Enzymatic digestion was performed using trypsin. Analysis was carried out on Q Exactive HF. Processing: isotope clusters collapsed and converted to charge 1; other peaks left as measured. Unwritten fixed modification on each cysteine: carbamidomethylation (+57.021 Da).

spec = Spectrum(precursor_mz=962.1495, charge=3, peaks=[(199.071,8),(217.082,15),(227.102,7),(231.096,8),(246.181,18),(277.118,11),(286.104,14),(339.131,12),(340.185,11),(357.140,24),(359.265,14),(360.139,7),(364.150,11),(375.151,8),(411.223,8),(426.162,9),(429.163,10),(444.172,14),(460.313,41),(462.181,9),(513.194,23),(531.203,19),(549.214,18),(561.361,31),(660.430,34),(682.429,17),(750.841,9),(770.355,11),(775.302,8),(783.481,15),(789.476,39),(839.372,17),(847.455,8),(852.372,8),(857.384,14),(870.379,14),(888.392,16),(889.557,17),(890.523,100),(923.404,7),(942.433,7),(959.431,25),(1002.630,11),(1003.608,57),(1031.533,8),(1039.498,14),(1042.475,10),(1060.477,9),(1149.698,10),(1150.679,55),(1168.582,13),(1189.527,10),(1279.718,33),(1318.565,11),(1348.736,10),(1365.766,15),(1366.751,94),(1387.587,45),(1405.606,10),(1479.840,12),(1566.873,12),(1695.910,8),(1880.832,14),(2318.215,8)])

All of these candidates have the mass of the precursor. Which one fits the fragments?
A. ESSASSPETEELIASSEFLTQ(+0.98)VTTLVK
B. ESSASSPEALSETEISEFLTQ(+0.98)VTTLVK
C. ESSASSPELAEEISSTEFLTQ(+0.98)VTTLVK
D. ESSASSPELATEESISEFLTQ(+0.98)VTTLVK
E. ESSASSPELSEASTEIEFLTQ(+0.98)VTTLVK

Answer: D, ESSASSPELATEESISEFLTQ(+0.98)VTTLVK. Matched b and y ions: 16 for A, 19 for B, 17 for C, 25 for D and 16 for E.

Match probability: 99%
Annotation:
890.523  y8
1366.751  y12
1003.608  y9
1150.679  y10
1387.587  b14-H2O
460.313  y4
789.476  y7
660.430  y6
1279.718  y11
561.361  y5
959.431  b10
357.140  b4-H2O
531.203  b6-H2O
549.214  b6
246.181  y2
888.392  b9
217.082  b2
870.379  b9-H2O
444.172  b5-H2O
359.265  y3
286.104  b3-H2O
1479.840  y13
1566.873  y14
340.185  internal-PEL
277.118  internal-EF
1318.565  b13
364.150  internal-SEF
1405.606  b14
1189.527  b12
1348.736  y12-H2O
1042.475  b11-H2O
462.181  b5
1060.477  b11
199.071  b2-H2O
375.151  b4
411.223  internal-PELA
2318.215  y21-H2O
1695.910  y15
231.096  internal-TE
775.302  b8
227.102  internal-PE
360.139  internal-TEE